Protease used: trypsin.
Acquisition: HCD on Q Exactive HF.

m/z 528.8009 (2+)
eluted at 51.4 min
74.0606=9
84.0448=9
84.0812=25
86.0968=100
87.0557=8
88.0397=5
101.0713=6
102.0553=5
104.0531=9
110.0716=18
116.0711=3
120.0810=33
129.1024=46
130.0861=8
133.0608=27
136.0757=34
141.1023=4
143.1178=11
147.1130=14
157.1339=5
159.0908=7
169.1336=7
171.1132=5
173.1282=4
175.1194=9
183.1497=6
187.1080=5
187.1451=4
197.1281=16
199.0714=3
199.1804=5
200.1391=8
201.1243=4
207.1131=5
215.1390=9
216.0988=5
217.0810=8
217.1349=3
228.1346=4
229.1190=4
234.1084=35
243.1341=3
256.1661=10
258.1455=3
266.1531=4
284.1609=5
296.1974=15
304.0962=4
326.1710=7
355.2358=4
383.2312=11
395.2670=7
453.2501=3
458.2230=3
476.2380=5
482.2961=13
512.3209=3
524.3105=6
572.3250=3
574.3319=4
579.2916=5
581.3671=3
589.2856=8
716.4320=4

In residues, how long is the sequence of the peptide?
Number of residues: 10.

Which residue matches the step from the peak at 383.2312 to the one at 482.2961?
It works out to 99.0649, which fits valine (V) (residue mass 99.0684).

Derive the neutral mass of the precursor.
In daltons, 1055.587, from (m/z − 1.00728) × 2.

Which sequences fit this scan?
1. VSPVVVEITN	0.99

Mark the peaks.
{"y1": 133.0608, "y2": 234.1084, "y4": 476.2380, "b2": 187.1080, "b3": 284.1609, "b4": 383.2312, "b5": 482.2961, "b6": 581.3671, "y2-H2O": 216.0988, "y2-NH3": 217.0810, "y4-H2O": 458.2230, "b3-H2O": 266.1531, "a3": 256.1661, "a4": 355.2358, "int(PVV)": 296.1974, "int(PVVV)": 395.2670, "int(PVVVE)": 524.3105, "imm T": 74.0606, "imm E-H2O": 84.0448, "imm L/I": 86.0968, "imm N": 87.0557, "imm E": 102.0553}

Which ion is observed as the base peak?
Ion imm L/I is the peak at m/z 86.0968: the immonium ion of leucine or isoleucine.